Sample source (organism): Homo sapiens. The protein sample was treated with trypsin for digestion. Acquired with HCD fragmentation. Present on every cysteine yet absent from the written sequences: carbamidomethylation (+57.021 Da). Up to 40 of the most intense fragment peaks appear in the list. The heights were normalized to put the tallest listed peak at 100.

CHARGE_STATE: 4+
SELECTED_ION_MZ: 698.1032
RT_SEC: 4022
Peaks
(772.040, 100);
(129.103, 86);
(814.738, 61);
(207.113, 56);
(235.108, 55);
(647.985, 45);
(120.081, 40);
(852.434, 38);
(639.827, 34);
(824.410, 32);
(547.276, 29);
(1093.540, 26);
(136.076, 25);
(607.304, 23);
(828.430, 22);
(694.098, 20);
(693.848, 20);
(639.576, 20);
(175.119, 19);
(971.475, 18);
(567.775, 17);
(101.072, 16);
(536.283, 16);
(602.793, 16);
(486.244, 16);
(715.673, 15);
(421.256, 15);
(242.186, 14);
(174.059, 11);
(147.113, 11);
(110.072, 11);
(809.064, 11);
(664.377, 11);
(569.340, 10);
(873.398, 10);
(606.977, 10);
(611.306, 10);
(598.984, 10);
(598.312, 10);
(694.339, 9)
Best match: SFLKGLSDKQREEHYFCKDFVR, 99%
Modified residues: only the fixed ones; Formula: C125H189N35O36S; Monoisotopic mass: 2788.3755 Da; Error: +2.9 ppm; Share of listed intensity explained: 73%; Measured neutral mass: 2788.384 Da; Order not shown by the fragments: S1-F2, G5-D8, K9-H14, F20-V21
Marked peaks: 101.072 is Q immonium; 110.072 is H immonium; 120.081 is F immonium; 136.076 is Y immonium; 175.119 is y1; 207.113 is a2; 235.108 is b2; 242.186 is internal-LK; 421.256 is y3; 486.244 is y7(2+); 536.283 is y4; 567.775 is y8(2+); 606.977 is b15(3+); 611.306 is y19(4+); 639.576 is y20(4+); 639.827 is y20(4+) M+1; 647.985 is y14(3+); 664.377 is y5; 693.848 is precursor-NH3(4+); 694.098 is precursor-NH3(4+) M+1; 772.040 is y18(3+); 814.738 is y19(3+); 824.410 is y6; 828.430 is b14(2+); 852.434 is y20(3+); 971.475 is y7